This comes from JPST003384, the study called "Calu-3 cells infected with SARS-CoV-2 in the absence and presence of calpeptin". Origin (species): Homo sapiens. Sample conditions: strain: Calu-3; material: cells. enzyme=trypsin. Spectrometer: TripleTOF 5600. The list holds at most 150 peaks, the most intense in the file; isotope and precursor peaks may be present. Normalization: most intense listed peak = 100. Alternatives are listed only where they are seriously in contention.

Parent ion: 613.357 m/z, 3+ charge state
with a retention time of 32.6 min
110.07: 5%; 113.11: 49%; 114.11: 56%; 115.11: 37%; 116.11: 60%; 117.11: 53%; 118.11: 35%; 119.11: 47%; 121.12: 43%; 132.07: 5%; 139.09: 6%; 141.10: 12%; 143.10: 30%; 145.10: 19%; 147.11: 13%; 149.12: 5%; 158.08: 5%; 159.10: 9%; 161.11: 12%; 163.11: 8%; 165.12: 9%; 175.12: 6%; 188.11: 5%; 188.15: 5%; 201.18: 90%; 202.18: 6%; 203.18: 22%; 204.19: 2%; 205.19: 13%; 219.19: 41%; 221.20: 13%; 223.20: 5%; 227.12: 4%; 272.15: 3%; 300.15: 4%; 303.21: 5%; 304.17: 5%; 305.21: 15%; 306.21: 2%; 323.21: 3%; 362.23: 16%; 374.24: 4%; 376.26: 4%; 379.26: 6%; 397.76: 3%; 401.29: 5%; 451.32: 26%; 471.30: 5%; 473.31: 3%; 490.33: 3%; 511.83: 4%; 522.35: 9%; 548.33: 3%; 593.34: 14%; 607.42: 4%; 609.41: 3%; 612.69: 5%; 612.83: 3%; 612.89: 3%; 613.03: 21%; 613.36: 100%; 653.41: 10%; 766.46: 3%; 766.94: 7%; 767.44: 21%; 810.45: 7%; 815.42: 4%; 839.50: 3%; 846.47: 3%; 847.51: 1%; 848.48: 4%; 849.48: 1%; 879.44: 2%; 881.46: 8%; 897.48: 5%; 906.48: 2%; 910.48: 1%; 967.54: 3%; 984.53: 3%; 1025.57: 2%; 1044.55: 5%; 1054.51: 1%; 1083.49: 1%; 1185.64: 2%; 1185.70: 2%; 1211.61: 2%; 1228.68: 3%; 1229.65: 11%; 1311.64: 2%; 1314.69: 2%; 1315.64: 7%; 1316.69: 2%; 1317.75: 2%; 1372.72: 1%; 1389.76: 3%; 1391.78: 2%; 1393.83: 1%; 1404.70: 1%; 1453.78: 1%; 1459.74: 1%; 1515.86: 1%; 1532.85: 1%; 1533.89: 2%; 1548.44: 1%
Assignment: (+304.21)-GK(+304.21)FEDMAK(+304.21), fairly high, 90%
Mods: an iTRAQ 8-plex tag on the N-terminus, an iTRAQ 8-plex tag on K2 and an iTRAQ 8-plex tag on K8; Elemental formula: C61[13C]21H136N19[15N]3O22S; Theoretical neutral mass: 1837.0536 Da; Explained intensity: 51%; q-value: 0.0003; Precursor neutral mass: 1837.049 Da
Peak labels:
| m/z | ion |
|---|---|
| 451.32 | y1 |
| 522.35 | y2 |
| 653.41 | y3 |
| 897.48 | y5 |
| 1044.55 | y6 |
| 362.23 | b1 |
| 471.30 | b3^2+ |
| 593.34 | b5^2+ |
| 1316.69 | b6 |
| 879.44 | y5-H2O |
| 613.36 | parent^3+ |
| 305.21 | intact tag |
| 113.11 | reporter ion |
| 114.11 | reporter ion |
| 115.11 | reporter ion |
| 116.11 | reporter ion |
| 117.11 | reporter ion |
| 118.11 | reporter ion |
| 119.11 | reporter ion |
| 121.12 | reporter ion |